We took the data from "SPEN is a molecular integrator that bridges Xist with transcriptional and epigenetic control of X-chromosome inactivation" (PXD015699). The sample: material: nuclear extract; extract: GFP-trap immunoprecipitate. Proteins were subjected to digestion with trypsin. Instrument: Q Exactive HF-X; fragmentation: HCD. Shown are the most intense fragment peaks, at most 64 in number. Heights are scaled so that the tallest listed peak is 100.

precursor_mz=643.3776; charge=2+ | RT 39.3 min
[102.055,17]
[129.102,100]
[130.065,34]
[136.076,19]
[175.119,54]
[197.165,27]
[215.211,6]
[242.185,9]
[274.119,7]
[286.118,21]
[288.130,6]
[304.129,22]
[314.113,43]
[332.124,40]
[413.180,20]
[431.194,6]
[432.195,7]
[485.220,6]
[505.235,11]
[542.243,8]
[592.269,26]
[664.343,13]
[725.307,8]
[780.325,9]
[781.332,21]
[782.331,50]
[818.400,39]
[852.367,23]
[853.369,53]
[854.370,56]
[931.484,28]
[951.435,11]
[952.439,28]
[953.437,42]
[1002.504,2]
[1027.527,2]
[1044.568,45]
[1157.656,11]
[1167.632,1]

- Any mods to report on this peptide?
  The answer is no.

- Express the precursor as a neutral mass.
  It is 1284.741 Da, since (m/z − 1.00728) × 2 gives that value.

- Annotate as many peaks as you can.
  175.119,y1
1044.568,y9
818.400,y7
931.484,y8
102.055,immonium E
1157.656,y10
242.185,b2

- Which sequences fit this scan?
  KILIGNEELTR - 99%

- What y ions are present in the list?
  y1, y7, y8, y9 and y10.

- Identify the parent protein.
  THO complex subunit 1 (Thoc1, Q8R3N6), residues 430 to 440.

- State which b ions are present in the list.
  b2.

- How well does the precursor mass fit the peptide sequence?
  The calculated value is m/z 643.3774, and the resulting error is +0.4 ppm.